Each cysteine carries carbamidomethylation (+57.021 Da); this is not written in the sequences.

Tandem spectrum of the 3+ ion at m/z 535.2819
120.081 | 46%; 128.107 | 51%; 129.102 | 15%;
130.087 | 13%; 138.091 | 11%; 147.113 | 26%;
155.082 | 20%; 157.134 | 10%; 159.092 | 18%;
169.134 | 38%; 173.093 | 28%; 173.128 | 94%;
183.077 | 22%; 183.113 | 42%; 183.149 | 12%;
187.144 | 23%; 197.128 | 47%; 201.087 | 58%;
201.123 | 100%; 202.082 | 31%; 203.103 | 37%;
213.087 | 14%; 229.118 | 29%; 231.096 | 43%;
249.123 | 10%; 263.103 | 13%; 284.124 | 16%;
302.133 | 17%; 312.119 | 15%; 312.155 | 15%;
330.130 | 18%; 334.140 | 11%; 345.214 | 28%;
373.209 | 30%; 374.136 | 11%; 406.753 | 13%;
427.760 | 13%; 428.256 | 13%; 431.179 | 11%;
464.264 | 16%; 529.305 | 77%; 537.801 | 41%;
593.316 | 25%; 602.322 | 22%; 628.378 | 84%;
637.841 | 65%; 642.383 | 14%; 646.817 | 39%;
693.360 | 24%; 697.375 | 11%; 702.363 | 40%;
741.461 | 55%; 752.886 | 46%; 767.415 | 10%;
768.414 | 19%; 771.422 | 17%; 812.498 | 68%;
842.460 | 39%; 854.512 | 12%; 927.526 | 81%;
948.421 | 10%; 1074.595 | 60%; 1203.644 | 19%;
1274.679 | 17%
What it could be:
#1 VTEAEFDAIVRPEK: 99%
Chemical formula: C71H114N18O24
Theoretical neutral mass: 1602.8253 Da
Precursor mass error: -0.9 ppm
Share of listed intensity explained: 73%
Bond coverage: 12 of 13
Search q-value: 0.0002
Protein: Fumarate hydratase class II (fumC, A0A9W6GQR5)
Protein positions: 446-459
Precursor neutral mass: 1602.824 Da
What each peak is: b2+ (201.12), a2+ (173.13), y5+ (628.38), y8+ (927.53), y4+ (529.31), y7+ (812.50), y11++ (637.84), y9+ (1074.60), int EA (201.09), y6+ (741.46), y13++ (752.89), Imm-F (120.08), int TE (231.10), b2-H2O+ (183.11), y9++ (537.80), y12++ (702.36), int TE-CO (203.10), y3+ (373.21), int EA-CO (173.09), y1+ (147.11), y10-H2O++ (593.32), y12-H2O++ (693.36), y10++ (602.32), int EA-H2O (183.08), y10+ (1203.64), int EAE (330.13), y11+ (1274.68), int TEA (302.13), int TEA-H2O (284.12), y8++ (464.26), y1-H2O+ (129.10), int EAE-H2O (312.12), b3-H2O+ (312.16), int TE-H2O (213.09), y1-NH3+ (130.09), y7++ (406.75), int FD (263.10), int TEAE (431.18), int FDA (334.14)

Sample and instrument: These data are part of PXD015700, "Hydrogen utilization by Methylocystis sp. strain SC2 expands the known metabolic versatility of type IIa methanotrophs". Taxon: Methylocystis hydrogenophila. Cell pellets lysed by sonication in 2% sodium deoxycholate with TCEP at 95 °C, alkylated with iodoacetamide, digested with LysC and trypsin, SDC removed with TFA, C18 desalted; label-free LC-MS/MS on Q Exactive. The protease here was trypsin. The data come from Q Exactive.